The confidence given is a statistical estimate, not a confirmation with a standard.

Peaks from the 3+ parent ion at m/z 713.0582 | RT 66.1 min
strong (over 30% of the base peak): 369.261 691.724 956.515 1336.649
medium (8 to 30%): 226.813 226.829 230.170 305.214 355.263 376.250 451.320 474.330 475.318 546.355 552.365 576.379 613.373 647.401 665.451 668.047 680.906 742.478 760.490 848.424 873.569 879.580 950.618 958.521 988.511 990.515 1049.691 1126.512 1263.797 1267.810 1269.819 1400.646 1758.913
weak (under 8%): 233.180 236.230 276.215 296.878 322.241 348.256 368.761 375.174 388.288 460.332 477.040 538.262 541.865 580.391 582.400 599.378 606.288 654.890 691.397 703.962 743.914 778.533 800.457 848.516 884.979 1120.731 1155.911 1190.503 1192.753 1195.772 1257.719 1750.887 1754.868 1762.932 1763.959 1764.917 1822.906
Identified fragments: prec-CH4SO+++ at 691.724, y11-CH4SO at 1336.649, b1++ at 369.261, y7-CH4SO at 848.424, b5++ at 613.373, b3++ at 474.330, y11 at 1400.646, cleaved tag at 305.214, y9-CH4SO at 1126.512, b7++ at 743.914, y4 at 538.262, y9 at 1190.503, b8++ at 800.457
Match: (tmtpro)-K(tmtpro)PIYDM(ox)NIFSER
Certainty: very likely
Mods: a TMTpro tag on the N-terminus, a TMTpro tag on K1 and oxidation on M6 | Formula: C84[13C]14H155N19[15N]4O27S | Theoretical neutral mass: 2136.1535 Da | Error: -0.3 ppm | Matched intensity: 33% | Bonds covered: 5 of 11 | Protein's organism: Bdellovibrio bacteriovorus | Order not shown by the fragments: P2-I3, Y4-D5, M6-N7, F9-R12
Looks chimeric with: (tmtpro)-AVATIITK(tmtpro) [z=2] - y1 at 451.320, b2 at 475.318, b3 at 546.355, y2 at 552.365, b4 at 647.401, y3 at 665.451, b5 at 760.490, y4 at 778.533, b6 at 873.569, y5 at 879.580, y6 at 950.618, y7 at 1049.691

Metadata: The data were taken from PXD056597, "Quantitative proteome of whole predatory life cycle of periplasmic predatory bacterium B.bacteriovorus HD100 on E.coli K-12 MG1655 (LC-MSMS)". This sample is of Bdellovibrio bacteriovorus HD100 origin. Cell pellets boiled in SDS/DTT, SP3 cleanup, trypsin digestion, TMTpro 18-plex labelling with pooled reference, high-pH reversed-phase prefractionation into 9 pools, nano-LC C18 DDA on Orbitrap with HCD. Sample details: strain: HD100 and K-12 MG1655; material: cell pellet; genotype: wild type; medium: Ca/HEPES buffer. Peptides were generated by digestion with trypsin. Instrument | Orbitrap Fusion Lumos.